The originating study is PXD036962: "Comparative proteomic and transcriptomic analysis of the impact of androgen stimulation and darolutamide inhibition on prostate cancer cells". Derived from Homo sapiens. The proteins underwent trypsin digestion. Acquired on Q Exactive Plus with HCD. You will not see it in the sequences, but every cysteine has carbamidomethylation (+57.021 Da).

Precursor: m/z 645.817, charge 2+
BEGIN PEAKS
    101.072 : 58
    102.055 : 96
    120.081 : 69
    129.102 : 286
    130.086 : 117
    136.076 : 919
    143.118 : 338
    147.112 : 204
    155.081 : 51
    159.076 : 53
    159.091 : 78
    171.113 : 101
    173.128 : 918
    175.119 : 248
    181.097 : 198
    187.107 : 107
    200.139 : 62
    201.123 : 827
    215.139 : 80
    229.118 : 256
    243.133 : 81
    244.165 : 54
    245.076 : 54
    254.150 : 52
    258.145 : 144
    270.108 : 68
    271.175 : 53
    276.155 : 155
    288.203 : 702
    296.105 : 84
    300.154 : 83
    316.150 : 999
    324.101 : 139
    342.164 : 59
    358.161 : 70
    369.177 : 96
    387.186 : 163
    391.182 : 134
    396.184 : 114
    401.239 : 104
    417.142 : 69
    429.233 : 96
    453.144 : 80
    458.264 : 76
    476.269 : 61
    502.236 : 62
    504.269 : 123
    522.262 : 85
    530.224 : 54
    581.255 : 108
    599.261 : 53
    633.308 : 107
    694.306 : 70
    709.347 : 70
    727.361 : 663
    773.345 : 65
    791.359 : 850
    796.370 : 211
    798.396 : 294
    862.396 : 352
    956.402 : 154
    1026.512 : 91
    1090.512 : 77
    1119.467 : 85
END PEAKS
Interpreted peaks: 147.112 y1 +K, 522.262 y4 +M[+15.9949]LD, 694.306 y6 +GD, 791.359 y7 +P, 396.184 y7++, 862.396 y8 +A, 1090.512 y10 +DI, 201.123 b2 +SL, 316.150 b3 +D, 429.233 b4 +I, 129.102 y1-H2O, 130.086 y1-NH3, 727.361 y7-CH4SO, 773.345 y7-H2O, 798.396 y8-CH4SO, 1026.512 y10-CH4SO, 173.128 a2, 401.239 a4, 270.108 internal PGD, 300.154 internal DIA, 417.142 internal PGDM[+15.9949], 530.224 internal PGDM[+15.9949]L
Leading candidate: SLDIAPGDM[+15.9949]LDK 0.99
PTMs: oxidation on M9 | Calculated monoisotopic mass: 1289.6173 Da | Share of listed intensity explained: 52% | Cleavages seen: 7 of 11 | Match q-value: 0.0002 | Stretches of unproven order: S1-L2, G7-D8, M9-D11